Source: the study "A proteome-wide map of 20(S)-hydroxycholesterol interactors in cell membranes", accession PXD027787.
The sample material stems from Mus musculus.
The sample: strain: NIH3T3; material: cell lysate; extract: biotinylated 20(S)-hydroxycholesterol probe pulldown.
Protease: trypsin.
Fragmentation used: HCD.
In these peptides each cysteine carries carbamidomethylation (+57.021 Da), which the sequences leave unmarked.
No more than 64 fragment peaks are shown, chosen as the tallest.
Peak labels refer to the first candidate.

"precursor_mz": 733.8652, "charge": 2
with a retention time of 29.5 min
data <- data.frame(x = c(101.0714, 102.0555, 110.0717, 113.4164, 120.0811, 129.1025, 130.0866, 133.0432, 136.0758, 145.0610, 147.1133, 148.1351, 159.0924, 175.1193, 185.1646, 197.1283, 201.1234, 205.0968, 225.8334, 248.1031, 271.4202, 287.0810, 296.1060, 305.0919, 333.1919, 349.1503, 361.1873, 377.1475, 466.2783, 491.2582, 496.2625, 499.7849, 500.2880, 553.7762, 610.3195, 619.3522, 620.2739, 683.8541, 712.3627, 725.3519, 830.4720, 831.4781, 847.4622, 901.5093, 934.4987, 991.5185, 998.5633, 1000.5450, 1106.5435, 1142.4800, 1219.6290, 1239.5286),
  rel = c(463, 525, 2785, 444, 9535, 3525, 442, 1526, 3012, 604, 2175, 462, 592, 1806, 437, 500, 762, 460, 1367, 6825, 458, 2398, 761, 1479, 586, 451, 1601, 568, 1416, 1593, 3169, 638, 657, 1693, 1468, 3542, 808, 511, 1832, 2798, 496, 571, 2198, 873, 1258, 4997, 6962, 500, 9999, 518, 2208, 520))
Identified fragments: y1 +R 175.1193; y4 +NTT 491.2582; y5 +K 619.3522; y7 +LD 847.4622; y8 +S 934.4987; y9 +G 991.5185; y9²⁺ 496.2625; y10 +D 1106.5435; y10²⁺ 553.7762; y11 +L 1219.6290; y11²⁺ 610.3195; y12²⁺ +F 683.8541; b2 +(carb)-GF 248.1031; b3 +L 361.1873; b6 +DGS 620.2739; a3 333.1919; precursor-NH3²⁺ 725.3519; int GS 145.0610; int SL 201.1234; immonium F 120.0811
Best match: (carb)-GFLDGSLDKNTTR
Posterior probability: 85%
Modifications: carbamylation on the N-terminus | Formula: C61H99N19O23 | Intensity explained: 59% | Bonds covered: 9 of 12 | From protein: Cytochrome P450 20A1 (Cyp20a1, Q8BKE6) | Taxon: Mus musculus | Measured neutral mass: 1465.716 Da | Order taken from the database: L7-D8, N10-T12